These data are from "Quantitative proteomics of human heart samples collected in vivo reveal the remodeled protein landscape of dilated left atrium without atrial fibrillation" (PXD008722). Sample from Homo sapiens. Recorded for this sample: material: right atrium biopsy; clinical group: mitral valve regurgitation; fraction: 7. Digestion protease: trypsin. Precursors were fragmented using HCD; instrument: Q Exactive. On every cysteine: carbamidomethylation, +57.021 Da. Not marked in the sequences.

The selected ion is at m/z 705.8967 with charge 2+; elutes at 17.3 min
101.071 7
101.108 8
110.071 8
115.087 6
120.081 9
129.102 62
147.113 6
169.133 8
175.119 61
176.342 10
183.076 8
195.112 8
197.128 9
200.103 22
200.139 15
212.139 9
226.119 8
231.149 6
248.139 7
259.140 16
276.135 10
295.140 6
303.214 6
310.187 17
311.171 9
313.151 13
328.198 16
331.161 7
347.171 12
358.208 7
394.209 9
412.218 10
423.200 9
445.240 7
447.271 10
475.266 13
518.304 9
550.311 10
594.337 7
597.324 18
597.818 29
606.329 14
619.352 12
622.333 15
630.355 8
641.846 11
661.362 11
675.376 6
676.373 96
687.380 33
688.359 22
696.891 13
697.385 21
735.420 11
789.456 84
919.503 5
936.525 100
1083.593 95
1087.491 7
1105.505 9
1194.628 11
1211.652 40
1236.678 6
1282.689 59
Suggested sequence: KAQFFLGTTNKR 99%
Molecular formula: C64H103N19O17 | Calculated mass: 1409.7779 Da | Precursor mass error: +0.6 ppm | Bond coverage: 10 of 11 | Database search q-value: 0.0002 | From protein: Armadillo repeat-containing protein 1 (ARMC1, Q9NVT9) | Species: Homo sapiens | Neutral mass: 1409.779 Da | Order not shown by the fragments: T9-N10
Annotation:
101.071,imm. Q
101.108,a1
120.081,imm. F
175.119,y1
200.103,internal AQ
200.139,b2
248.139,internal QF-28
276.135,internal QF
303.214,y2
310.187,b3-18
311.171,b3-17
328.198,b3
347.171,internal AQF
423.200,internal QFF
445.240,internal TTNK
447.271,a4
475.266,b4
518.304,y4
594.337,a5
597.324,y10-18(2+)
597.818,y10-17(2+)
606.329,y10(2+)
619.352,y5
622.333,b5
641.846,y11(2+)
676.373,y6
696.891,prec-18(2+)
697.385,prec-17(2+)
735.420,b6
789.456,y7
919.503,y8-17
936.525,y8
1083.593,y9
1194.628,y10-17
1211.652,y10
1236.678,b11
1282.689,y11